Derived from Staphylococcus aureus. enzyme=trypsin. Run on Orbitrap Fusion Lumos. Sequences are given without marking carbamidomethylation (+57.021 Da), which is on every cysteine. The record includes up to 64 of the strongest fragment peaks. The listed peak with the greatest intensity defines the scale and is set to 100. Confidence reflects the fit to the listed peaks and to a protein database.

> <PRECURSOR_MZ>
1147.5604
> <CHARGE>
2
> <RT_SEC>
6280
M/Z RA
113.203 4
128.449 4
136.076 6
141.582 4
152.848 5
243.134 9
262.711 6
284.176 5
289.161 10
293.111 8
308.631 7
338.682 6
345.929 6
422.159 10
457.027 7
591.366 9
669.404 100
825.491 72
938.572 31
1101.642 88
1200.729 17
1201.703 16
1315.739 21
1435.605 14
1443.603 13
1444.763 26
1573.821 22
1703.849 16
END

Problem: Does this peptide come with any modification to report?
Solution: No.

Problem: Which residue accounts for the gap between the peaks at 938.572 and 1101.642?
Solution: Gap: 163.070 | Match: tyrosine (Y) | Residue mass: 163.063

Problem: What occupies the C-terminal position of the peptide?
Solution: Arginine, written R.

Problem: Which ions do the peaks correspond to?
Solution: 136.076 = imm(Y), 243.134 = b2, 289.161 = y2, 293.111 = int. EY, 669.404 = y6, 825.491 = y8, 938.572 = y9, 1101.642 = y10, 1315.739 = y12, 1444.763 = y13, 1573.821 = y14

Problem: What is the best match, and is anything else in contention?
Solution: LEGEYEEEDVYIGVPAVINR [firm]

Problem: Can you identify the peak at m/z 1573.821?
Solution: The annotation at m/z 1573.821 is y14, which stands for the last 14 residues (EEDVYIGVPAVINR), charge 1+.